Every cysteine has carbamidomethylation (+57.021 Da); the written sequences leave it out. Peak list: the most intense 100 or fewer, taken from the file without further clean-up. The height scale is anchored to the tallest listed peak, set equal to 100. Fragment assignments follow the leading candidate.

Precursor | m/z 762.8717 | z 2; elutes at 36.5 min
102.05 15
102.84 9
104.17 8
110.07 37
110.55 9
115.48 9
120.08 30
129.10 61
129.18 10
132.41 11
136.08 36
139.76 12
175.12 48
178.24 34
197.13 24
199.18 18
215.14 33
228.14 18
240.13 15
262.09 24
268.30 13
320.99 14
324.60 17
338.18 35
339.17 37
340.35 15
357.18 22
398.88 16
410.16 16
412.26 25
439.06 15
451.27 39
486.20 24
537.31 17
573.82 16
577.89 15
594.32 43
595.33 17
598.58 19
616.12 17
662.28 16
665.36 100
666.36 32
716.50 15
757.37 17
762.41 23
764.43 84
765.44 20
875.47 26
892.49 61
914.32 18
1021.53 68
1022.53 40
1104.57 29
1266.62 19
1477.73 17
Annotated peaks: y1 +R at 175.12 | y2 +Y at 338.18 | y3 +I at 451.27 | y4 +E(me) at 594.32 | y5 +A at 665.36 | y7 +QV at 892.49 | y8 +E at 1021.53 | b3 +ELN at 357.18 | y7-NH3 at 875.47 | y9-CH4SO at 1104.57 | b3-H2O at 339.17 | b4-H2O at 486.20 | a1 at 102.05 | a2 at 215.14 | int LN at 228.14 | int NM(ox) at 262.09 | Y immonium at 136.08 | y4 isotope at 595.33 | y5 isotope at 666.36 | y8 isotope at 1022.53
Peptide matches:
- ELNM(ox)EQVAE(me)IYR	high, 90%
Elemental formula: C65H105N17O23S | Theoretical neutral mass: 1523.7290 Da | Error: -0.1 ppm | Cleavages seen: 8 of 11 | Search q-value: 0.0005 | Stretches of unproven order: E1-N3, Q6-V7

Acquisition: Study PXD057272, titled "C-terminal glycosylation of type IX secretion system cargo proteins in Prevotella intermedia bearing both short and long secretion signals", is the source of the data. Biological source: Prevotella intermedia ATCC 25611 = DSM 20706. Proteins were subjected to digestion with trypsin. Recorded on Orbitrap Fusion Lumos.